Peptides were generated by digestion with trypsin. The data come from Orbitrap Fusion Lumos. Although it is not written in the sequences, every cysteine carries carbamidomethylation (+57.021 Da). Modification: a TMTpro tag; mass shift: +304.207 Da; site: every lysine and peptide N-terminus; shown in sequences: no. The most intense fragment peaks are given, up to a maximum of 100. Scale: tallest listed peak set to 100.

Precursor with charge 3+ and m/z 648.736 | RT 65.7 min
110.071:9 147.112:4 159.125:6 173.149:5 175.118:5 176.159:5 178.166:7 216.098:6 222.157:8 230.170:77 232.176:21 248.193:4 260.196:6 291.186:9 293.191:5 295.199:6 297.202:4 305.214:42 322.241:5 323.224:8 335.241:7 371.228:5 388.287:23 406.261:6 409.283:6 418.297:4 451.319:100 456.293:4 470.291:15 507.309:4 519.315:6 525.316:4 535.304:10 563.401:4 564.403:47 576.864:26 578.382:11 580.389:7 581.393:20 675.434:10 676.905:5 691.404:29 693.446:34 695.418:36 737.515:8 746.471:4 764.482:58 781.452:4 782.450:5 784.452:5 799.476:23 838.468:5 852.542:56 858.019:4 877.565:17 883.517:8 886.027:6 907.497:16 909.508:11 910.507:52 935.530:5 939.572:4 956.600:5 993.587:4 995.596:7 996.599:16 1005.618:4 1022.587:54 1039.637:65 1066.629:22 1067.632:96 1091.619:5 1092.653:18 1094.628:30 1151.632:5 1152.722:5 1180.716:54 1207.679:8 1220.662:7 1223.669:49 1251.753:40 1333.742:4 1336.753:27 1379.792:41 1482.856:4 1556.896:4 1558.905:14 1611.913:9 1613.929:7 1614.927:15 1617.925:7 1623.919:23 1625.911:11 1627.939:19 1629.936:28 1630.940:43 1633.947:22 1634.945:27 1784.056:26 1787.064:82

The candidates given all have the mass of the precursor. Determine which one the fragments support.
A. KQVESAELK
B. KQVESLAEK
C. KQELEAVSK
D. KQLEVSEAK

The answer is A.

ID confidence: probable, 95%
Fragment ions: y1 451.319, y2 564.403, y3 693.446, y4 764.482, y8 1207.679, b1 737.515, b5 1180.716, b6 1251.753, y3-18 675.434, y4-18 746.471, a5 1152.722, tag ion 305.214